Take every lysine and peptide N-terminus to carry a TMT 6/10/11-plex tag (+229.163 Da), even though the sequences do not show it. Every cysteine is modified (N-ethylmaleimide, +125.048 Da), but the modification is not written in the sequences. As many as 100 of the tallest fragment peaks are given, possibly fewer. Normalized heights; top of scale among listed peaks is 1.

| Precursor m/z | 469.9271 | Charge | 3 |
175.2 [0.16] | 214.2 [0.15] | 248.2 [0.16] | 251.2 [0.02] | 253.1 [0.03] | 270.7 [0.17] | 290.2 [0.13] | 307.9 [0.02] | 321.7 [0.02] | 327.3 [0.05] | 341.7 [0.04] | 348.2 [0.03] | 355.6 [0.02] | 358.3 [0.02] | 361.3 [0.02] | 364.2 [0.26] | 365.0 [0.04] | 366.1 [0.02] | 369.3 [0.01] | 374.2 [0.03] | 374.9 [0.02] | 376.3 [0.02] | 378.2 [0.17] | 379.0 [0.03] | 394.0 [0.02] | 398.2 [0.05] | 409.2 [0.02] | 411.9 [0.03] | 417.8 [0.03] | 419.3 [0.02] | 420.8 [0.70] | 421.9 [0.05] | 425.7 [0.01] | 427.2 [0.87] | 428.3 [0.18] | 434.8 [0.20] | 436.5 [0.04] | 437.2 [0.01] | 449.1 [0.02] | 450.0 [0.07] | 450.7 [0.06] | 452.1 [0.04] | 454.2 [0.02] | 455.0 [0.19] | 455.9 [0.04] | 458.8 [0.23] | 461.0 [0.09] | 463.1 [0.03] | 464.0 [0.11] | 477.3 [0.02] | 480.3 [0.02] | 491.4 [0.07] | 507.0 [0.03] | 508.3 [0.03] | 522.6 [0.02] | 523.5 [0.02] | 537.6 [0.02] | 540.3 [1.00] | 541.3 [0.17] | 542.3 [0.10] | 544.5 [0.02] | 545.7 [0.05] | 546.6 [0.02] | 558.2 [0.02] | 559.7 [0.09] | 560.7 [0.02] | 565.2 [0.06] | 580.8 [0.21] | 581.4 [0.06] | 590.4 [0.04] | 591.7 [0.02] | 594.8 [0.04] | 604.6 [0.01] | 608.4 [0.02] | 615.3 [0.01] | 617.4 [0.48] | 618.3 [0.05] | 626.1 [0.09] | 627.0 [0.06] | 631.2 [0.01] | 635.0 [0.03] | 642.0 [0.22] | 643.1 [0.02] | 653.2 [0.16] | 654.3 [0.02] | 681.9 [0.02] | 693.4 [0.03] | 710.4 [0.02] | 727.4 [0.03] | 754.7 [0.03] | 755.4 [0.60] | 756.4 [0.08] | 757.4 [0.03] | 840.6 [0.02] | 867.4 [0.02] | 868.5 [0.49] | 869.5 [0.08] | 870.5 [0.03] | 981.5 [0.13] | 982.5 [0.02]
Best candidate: CPSIILHDR
Confidence in the match: near certain, 98%
Elemental formula: C59[13C]4H103N16[15N]O17S
Monoisotopic mass: 1406.7543 Da
Intensity explained: 56%
Cleavages seen: 5 of 8
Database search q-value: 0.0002
Protein: Prenylcysteine oxidase 1 (Pcyox1, Q9CQF9)
Protein positions: 445-453
Protein's organism: Mus musculus
Observed mass: 1406.759 Da
Explained peaks:
- y1, 175.2
- y2, 290.2
- y3, 427.2
- y3^2, 214.2
- y4, 540.3
- y4^2, 270.7
- y5^2, 327.3
- b4, 755.4
- b4^2, 378.2
- b5, 868.5
- b5^2, 434.8
- b6, 981.5
- b6^2, 491.4
- b7^2, 559.7
- b8^2, 617.4
- prec-H2O^3, 464.0
- y3 13C, 428.3
- y4 13C, 541.3
- b4 13C, 756.4
- b5 13C, 869.5
- b6 13C, 982.5

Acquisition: Sampled organism(s): Mus musculus. Proteolysis: trypsin. Spectra were recorded on LTQ Orbitrap Velos using CID fragmentation. MS2 resolution: low (0.5 m/z tolerance).